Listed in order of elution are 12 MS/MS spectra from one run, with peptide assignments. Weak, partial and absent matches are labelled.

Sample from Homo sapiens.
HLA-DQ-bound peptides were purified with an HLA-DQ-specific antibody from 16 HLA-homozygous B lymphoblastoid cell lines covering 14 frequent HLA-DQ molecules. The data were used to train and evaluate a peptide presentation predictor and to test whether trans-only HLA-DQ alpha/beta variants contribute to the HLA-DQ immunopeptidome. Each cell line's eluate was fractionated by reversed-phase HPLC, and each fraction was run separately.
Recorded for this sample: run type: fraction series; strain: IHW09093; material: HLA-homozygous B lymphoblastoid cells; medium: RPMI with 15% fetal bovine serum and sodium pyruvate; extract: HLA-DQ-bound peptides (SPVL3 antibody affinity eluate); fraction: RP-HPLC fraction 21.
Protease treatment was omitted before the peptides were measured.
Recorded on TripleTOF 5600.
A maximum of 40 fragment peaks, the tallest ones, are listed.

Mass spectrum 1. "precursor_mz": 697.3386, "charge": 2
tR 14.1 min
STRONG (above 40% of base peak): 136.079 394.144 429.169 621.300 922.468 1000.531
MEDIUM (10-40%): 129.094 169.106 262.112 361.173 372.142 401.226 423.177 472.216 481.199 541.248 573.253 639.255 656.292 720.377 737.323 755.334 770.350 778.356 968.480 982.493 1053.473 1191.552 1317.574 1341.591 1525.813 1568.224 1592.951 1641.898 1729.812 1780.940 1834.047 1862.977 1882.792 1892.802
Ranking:
- VDEQTTVKVPM(+15.99)M, likely
- VDEQTTVKVPMM(+15.99), unlikely
Protein: Alpha-1-antiproteinase (SERPINA1, P34955)
Protein positions: 232-243
Measured neutral mass: 1392.663 Da
Annotated peaks (best match): 394.14 y3, 472.22 b4, 573.25 b5, 621.30 y5, 656.29 b6-H2O, 720.38 y6, 922.47 y8, 982.49 b9-H2O, 1000.53 b9

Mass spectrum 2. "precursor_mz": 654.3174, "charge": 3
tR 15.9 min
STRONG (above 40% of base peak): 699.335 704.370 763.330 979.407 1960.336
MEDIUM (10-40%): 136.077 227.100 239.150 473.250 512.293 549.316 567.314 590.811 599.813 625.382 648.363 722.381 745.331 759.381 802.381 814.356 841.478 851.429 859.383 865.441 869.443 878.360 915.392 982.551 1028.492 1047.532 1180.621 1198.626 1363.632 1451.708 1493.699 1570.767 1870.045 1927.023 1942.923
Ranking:
- EDLKVHFLTDPENEM(+15.99)K, probable
Calculated monoisotopic mass: 1959.9248 Da
Intensity explained: 62%
Bonds covered: 6 of 15
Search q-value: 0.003
Protein: Tumor necrosis factor alpha-induced protein 3 (TNFAIP3, P21580)
Protein positions: 284-299
Measured neutral mass: 1959.930 Da
Annotated peaks: 227.10 internal PE, 512.29 internal KVHF, 567.31 b5-H2O, 590.81 b10-H2O²⁺, 599.81 b10²⁺, 699.34 y6-CH4SO, 704.37 b6-H2O, 722.38 b6, 745.33 y6-H2O, 763.33 y6, 802.38 y13²⁺, 814.36 y7-CH4SO, 851.43 b7-H2O, 869.44 b7, 878.36 y7, 979.41 y8, 982.55 b8, 1028.49 y9-CH4SO, 1180.62 b10-H2O, 1198.63 b10

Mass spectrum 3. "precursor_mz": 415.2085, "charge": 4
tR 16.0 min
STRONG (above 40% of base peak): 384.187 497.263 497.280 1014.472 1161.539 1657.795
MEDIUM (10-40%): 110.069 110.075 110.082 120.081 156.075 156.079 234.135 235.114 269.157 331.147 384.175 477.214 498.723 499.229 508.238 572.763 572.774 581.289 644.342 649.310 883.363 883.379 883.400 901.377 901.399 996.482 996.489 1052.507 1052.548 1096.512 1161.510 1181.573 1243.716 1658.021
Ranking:
- HPNQEAHSLFLDIH, confident
Calculated monoisotopic mass: 1656.8009 Da
Intensity explained: 64%
Bonds covered: 9 of 13
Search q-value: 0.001
Protein: Scavenger receptor class B member 1 (SCARB1, Q8WTV0)
Protein positions: 362-375
Measured neutral mass: 1656.805 Da
Annotated peaks: 110.07 imm(H), 120.08 imm(F), 156.08 y1, 235.11 b2, 269.16 y2, 331.15 b3-H2O, 384.19 y3, 477.21 b4, 497.28 y4, 498.72 b9-H2O²⁺, 499.23 b9-NH3²⁺, 572.76 b10-NH3²⁺, 581.29 b10²⁺, 644.34 y5, 883.38 b8-H2O, 901.40 b8, 996.48 b9-H2O, 1014.47 b9, 1052.55 y9, 1161.54 b10, 1181.57 y10, 1657.80 precursor

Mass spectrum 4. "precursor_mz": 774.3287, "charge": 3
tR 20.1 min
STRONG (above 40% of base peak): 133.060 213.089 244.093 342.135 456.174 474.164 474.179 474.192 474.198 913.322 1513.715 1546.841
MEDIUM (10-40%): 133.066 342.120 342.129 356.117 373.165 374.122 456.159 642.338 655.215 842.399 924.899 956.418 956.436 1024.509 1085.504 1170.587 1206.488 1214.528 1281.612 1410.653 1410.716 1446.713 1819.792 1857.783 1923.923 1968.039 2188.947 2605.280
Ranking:
- EDEFEEAEQVREENLPDEN, probable
Calculated monoisotopic mass: 2319.9615 Da
Intensity explained: 28%
Bonds covered: 5 of 18
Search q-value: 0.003
Protein: Golgi integral membrane protein 4 (GOLIM4, O00461)
Protein positions: 559-577
Measured neutral mass: 2319.964 Da
Annotated peaks: 133.06 y1, 244.09 y2-H2O, 342.13 internal PDE, 356.12 b3-H2O, 374.12 b3, 456.17 y4-H2O, 474.18 y4, 1206.49 b10, 1214.53 y10, 2188.95 b18

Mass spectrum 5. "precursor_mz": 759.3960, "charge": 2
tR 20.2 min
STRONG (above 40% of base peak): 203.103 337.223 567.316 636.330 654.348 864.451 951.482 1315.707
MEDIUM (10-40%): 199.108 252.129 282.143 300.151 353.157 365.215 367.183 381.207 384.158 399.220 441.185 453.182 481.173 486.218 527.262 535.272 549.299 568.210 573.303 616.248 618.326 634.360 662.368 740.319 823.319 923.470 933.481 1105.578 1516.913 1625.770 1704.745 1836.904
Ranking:
- SPAPTTVPEAPGPLPS, probable
Calculated monoisotopic mass: 1516.7773 Da
Intensity explained: 47%
Bonds covered: 3 of 15
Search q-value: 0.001
Protein: Low-density lipoprotein receptor-related protein 10 (LRP10, Q7Z4F1)
Protein positions: 628-643
Measured neutral mass: 1516.777 Da
Annotated peaks: 199.11 internal PT, 203.10 y2, 365.22 internal PGPL, 399.22 internal PTTV, 549.30 y6-H2O, 567.32 y6, 654.35 b7, 864.45 y9, 933.48 b10-H2O, 951.48 b10, 1315.71 b14

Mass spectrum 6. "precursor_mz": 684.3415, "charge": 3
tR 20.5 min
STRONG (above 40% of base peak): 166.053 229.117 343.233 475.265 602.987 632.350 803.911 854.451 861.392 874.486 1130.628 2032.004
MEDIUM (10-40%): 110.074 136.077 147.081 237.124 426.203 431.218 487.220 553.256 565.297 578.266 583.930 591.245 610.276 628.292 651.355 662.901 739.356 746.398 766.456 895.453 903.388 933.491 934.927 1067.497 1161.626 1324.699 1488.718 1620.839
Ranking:
- EDPANTVYSTVEIPKKME, possible
Measured neutral mass: 2050.003 Da
Annotated peaks: 136.08 imm(Y), 602.99 y16³⁺, 632.35 y5, 874.49 y7, 895.45 y16-NH3²⁺, 1161.63 y10, 1324.70 y11, 1620.84 y14-H2O

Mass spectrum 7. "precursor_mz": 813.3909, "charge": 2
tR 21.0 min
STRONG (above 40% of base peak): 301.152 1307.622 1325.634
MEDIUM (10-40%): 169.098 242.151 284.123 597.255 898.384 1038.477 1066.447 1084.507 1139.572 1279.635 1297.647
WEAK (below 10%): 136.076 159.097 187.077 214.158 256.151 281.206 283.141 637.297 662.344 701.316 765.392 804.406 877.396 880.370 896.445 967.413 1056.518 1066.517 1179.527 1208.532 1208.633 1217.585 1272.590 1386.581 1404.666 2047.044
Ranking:
- LQPWHSFGADSVPAN, probable
Calculated monoisotopic mass: 1624.7634 Da
Intensity explained: 55%
Bonds covered: 4 of 14
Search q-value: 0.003
Protein: Amyloid-beta precursor protein (APP, P05067)
Protein positions: 618-632
Measured neutral mass: 1624.767 Da
Annotated peaks: 169.10 internal PA, 214.16 a2, 242.15 b2, 283.14 y3-H2O, 284.12 y3-NH3, 301.15 y3, 662.34 b5, 896.45 b7, 1297.65 a12, 1307.62 b12-H2O, 1325.63 b12, 1404.67 b13-H2O

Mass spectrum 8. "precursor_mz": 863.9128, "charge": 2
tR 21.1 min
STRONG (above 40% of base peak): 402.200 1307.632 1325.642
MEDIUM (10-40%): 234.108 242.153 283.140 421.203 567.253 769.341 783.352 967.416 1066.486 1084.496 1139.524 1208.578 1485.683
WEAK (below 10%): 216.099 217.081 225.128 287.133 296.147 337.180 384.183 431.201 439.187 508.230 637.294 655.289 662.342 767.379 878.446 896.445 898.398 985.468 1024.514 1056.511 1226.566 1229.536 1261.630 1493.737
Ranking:
- LQPWHSFGADSVPANT, confident
Calculated monoisotopic mass: 1725.8111 Da
Intensity explained: 72%
Bonds covered: 8 of 15
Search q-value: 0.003
Protein: Amyloid-beta precursor protein (APP, P05067)
Protein positions: 618-633
Measured neutral mass: 1725.811 Da
Annotated peaks: 216.10 y2-H2O, 217.08 y2-NH3, 225.13 b2-NH3, 234.11 y2, 242.15 b2, 283.14 internal PAN, 287.13 y3-H2O, 384.18 y4-H2O, 402.20 y4, 421.20 internal PWH, 508.23 internal PWHS, 662.34 b5, 878.45 b7-H2O, 896.45 b7, 1024.51 b9, 1139.52 b10, 1208.58 b11-H2O, 1226.57 b11, 1307.63 b12-H2O, 1325.64 b12, 1485.68 y14, 1493.74 b14

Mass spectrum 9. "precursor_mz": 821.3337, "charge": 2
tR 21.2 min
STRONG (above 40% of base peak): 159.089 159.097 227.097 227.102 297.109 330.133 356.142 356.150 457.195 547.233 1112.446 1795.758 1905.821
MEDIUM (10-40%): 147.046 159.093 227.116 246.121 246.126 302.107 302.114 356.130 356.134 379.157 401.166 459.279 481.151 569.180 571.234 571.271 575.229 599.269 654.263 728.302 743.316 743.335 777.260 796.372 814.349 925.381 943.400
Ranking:
- TNPEETAAEESWDY, probable
Calculated monoisotopic mass: 1640.6478 Da
Intensity explained: 17%
Bonds covered: 5 of 13
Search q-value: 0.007
Protein: Leukocyte antigen CD37 (CD37, P11049)
Protein positions: 132-145
Measured neutral mass: 1640.653 Da
Annotated peaks: 159.09 imm(W), 297.11 y2, 571.23 b5, 654.26 b6-H2O, 743.32 b7, 814.35 b8, 925.38 b9-H2O, 943.40 b9

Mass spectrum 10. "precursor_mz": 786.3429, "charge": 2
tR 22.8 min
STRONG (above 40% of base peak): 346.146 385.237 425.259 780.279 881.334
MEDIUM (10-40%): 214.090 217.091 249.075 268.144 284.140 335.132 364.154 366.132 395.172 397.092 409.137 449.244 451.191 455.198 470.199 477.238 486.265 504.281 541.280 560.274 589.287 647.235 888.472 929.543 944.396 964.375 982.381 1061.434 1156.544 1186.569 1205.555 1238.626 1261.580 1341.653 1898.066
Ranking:
- FSEIITTPTETCDD, probable
Calculated monoisotopic mass: 1570.6709 Da
Intensity explained: 38%
Bonds covered: 6 of 13
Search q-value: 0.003
Protein: Adhesion G protein-coupled receptor E5 (ADGRE5, P48960)
Protein positions: 51-64
Measured neutral mass: 1570.671 Da
Annotated peaks: 249.08 y2, 346.15 b3-H2O, 364.15 b3, 449.24 a4, 477.24 b4, 647.24 internal PTETCD, 780.28 y7, 881.33 y8, 964.38 y9-H2O, 982.38 y9

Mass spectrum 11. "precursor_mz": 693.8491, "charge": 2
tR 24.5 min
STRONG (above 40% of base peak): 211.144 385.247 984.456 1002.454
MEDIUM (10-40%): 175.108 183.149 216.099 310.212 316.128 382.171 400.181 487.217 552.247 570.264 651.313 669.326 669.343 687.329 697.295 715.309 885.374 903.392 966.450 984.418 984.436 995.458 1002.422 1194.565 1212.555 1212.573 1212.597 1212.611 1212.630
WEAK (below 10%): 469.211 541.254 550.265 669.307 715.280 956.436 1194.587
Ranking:
- WEPSSQSTVPIVG, probable
Calculated monoisotopic mass: 1385.6827 Da
Intensity explained: 49%
Bonds covered: 5 of 12
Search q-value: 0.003
Protein: HLA class I histocompatibility antigen, B alpha chain (HLA-B, P01889)
Protein positions: 298-310
Measured neutral mass: 1385.684 Da
Annotated peaks: 175.11 y2, 310.21 internal VPI, 316.13 b2, 385.25 y4, 400.18 internal PSSQ, 487.22 internal PSSQS, 697.30 b6-H2O, 715.31 b6, 885.37 b8-H2O, 903.39 b8, 984.44 b9-H2O, 1002.45 b9, 1194.59 b11-H2O, 1212.60 b11

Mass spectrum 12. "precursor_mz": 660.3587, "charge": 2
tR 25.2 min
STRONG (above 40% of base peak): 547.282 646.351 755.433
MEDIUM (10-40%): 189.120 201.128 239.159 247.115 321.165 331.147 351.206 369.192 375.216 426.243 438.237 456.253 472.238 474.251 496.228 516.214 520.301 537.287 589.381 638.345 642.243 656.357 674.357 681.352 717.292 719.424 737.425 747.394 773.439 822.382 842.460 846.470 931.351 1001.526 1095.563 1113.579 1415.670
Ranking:
- SLSSVVTVPSSSLG, probable
Calculated monoisotopic mass: 1318.6980 Da
Intensity explained: 48%
Bonds covered: 6 of 13
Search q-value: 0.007
Measured neutral mass: 1318.703 Da
Annotated peaks: 189.12 y2, 201.13 b2, 456.25 b5-H2O, 472.24 internal PSSSL, 474.25 b5, 547.28 y6, 646.35 y7, 656.36 b7-H2O, 674.36 b7, 747.39 y8, 755.43 b8-H2O, 773.44 b8, 846.47 y9, 1113.58 b12-H2O